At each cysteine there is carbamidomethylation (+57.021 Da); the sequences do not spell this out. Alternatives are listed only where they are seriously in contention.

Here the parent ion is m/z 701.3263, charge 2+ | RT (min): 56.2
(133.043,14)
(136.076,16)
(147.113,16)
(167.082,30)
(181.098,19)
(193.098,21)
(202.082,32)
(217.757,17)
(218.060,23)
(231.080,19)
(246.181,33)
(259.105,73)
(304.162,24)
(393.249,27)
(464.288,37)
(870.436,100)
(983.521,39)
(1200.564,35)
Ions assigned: immonium C(cam) (133.043), immonium Y (136.076), y1 (147.113), b2 (202.082), int GC (218.060), y2 (246.181), b3 (259.105), y3 (393.249), y4 (464.288), y7 (870.436), y8 (983.521), y10 (1200.564)
Leading candidate: SNGCINYEAFVK - near certain, 99%
Monoisotopic mass: 1400.6395 Da; Intensity explained: 77%; Backbone bonds with an ion: 8 of 11; Measured neutral mass: 1400.638 Da; Termini: one end was not made by the enzyme; Stretches of unproven order: S1-N2, N6-E8

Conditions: Sampled organism(s): Mus musculus. Sample conditions: material: soleus muscle fiber sarcoplasm, laser-microdissected; extract: tryptic digest. enzyme=trypsin. Spectrometer: Q Exactive.